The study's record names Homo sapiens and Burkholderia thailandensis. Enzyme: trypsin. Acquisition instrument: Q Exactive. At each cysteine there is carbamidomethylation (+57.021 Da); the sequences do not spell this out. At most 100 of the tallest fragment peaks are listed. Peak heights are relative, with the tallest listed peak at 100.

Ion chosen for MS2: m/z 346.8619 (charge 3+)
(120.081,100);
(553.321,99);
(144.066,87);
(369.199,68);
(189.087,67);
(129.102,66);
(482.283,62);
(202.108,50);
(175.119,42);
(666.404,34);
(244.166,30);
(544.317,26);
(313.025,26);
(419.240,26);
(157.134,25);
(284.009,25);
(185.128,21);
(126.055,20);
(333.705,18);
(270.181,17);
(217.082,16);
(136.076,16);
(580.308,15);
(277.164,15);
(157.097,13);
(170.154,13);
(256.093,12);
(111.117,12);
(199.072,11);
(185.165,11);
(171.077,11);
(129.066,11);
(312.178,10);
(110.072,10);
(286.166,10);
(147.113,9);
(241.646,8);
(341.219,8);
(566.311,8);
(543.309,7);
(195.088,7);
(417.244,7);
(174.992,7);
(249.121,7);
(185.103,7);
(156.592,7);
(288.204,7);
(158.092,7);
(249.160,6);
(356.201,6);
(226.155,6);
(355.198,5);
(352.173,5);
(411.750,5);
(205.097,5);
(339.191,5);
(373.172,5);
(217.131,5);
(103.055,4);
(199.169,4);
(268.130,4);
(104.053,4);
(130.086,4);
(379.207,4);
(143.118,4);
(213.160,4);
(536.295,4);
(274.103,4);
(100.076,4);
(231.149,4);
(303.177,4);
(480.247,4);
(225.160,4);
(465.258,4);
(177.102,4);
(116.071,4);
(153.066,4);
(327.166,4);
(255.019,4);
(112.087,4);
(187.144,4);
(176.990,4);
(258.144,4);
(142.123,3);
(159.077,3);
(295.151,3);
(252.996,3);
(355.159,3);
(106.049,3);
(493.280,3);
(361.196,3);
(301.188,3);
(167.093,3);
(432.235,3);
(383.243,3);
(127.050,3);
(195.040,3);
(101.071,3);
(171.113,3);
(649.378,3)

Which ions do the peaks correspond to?
175.119 [y1 +R], 312.178 [y2 +H], 156.592 [y2^2], 369.199 [y3 +G], 185.103 [y3^2], 482.283 [y4 +L], 241.646 [y4^2], 553.321 [y5 +A], 277.164 [y5^2], 666.404 [y6 +I], 333.705 [y6^2], 383.243 [y7^2 +V], 411.750 [y8^2 +G], 217.082 [b2 +DT], 274.103 [b3 +G], 373.172 [b4 +V], 158.092 [y1-NH3], 295.151 [y2-NH3], 352.173 [y3-NH3], 465.258 [y4-NH3], 536.295 [y5-NH3], 649.378 [y6-NH3], 199.072 [b2-H2O], 256.093 [b3-H2O], 355.159 [b4-H2O], 189.087 [a2], 258.144 [int. TGV], 270.181 [int. GVI], 341.219 [int. GVIA], 379.207 [int. ALGH], 110.072 [immonium H], 112.087 [immonium R-NH3]

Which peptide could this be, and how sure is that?
DTGVIALGHR
Confidence: 99%
Next best: none close

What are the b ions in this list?
b2, b3 and b4.

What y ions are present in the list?
y1, y2, y3, y4, y5, y6, y7 and y8.

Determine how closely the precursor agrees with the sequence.
Compared with the calculated m/z (346.8612), the error amounts to +2.0 ppm.

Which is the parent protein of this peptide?
Glutamate/aspartate ABC transporter, periplasmic glutamate/aspartate-binding protein (BTH_I1225, Q2SZ77, Burkholderia thailandensis), residues 34 to 43.